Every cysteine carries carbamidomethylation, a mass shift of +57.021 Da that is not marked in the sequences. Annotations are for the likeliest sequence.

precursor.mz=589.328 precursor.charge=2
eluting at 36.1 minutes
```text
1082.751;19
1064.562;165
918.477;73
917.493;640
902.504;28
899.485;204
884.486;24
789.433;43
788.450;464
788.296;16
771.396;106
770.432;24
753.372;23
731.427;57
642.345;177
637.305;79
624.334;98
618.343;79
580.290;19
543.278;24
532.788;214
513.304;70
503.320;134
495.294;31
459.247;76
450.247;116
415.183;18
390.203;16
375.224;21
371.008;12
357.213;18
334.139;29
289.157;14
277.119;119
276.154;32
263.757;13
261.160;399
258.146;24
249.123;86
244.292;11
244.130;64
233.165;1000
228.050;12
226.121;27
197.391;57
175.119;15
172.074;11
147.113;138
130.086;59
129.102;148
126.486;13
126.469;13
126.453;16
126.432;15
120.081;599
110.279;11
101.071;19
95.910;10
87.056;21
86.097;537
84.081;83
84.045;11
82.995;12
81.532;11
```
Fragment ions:
  84.045 Imm-E-H2O
  84.081 Imm-K-NH3
  86.097 Imm-L/I
  120.081 Imm-F
  129.102 y(1)-H2O
  130.086 y(1)-NH3
  147.113 y(1)
  233.165 a(2)
  244.130 int. DK
  249.123 int. FE-CO
  258.146 y(2)-H2O
  261.160 b(2)
  276.154 y(2)
  277.119 int. FE
  334.139 int. FEG
  357.213 y(3)-H2O
  375.224 y(3)
  390.203 b(3)
  415.183 int. EGLD
  450.247 y(8)-H2O^2+
  459.247 y(8)^2+
  503.320 y(4)
  532.788 y(9)^2+
  618.343 y(5)
  731.427 y(6)
  770.432 y(7)-H2O
  788.450 y(7)
  884.486 b(8)-H2O
  899.485 y(8)-H2O
  902.504 b(8)
  917.493 y(8)
  1064.562 y(9)
Shortlist:
1) LFEGLDKVEK | near certain, 99%
Formula: C54H88N12O17; Calculated mass: 1176.6390 Da; Share of listed intensity explained: 84%; Bond coverage: 9 of 9; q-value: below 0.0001; Protein: Glutathione S-transferase omega-like 2 (SMACR_01776, A0A8S9A670); Protein positions: 296-305; Measured neutral mass: 1176.641 Da; Stretches of unproven order: none

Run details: The sample comes from Sordaria macrospora. Experimental condition: strain: R19027 (wild type); genotype: wild type; genome: PRJNA391581; material: mycelium; time: 7 days; medium: BMM liquid medium; method: trypsin digestion, pH 8. Proteins were subjected to digestion with trypsin.